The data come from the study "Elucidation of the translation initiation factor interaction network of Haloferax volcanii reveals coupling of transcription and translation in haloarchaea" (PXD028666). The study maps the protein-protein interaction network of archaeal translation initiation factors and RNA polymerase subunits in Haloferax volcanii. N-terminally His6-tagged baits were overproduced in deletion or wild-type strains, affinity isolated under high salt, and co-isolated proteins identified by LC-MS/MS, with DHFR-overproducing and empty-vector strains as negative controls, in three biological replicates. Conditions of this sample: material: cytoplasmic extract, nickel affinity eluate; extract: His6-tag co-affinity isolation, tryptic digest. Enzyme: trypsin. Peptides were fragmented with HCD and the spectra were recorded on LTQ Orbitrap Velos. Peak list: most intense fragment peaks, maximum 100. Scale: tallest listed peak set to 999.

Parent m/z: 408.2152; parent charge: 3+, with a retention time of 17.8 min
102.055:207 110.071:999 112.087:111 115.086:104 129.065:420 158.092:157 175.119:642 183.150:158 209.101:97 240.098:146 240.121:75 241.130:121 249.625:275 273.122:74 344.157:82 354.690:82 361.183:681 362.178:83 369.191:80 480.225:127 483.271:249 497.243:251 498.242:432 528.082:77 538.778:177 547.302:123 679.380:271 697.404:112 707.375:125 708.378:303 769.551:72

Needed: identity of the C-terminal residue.
Arginine, i.e. R.

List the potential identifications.
EQTRPIHADR (confident, 99%)

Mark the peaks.
175.12,y1
361.18,y3
498.24,y4
249.63,y4^2+
708.38,y6
354.69,y6^2+
483.27,y8^2+
547.30,y9^2+
158.09,y1-NH3
273.12,y2-NH3
344.16,y3-NH3
538.78,y9-NH3^2+
240.10,b2-H2O
497.24,b4-H2O
102.06,a1
209.10,internal HA
110.07,Imm-H
112.09,Imm-R-NH3

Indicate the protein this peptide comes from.
ATP-binding protein (JK351_12610, A0A8T5CEP5), residues 140 to 149; it is shared, with other genes numbering 1.

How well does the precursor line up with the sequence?
Calc. m/z 408.2144, error +1.9 ppm.

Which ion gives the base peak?
m/z 110.071 is labelled Imm-H, which refers to the immonium ion of histidine.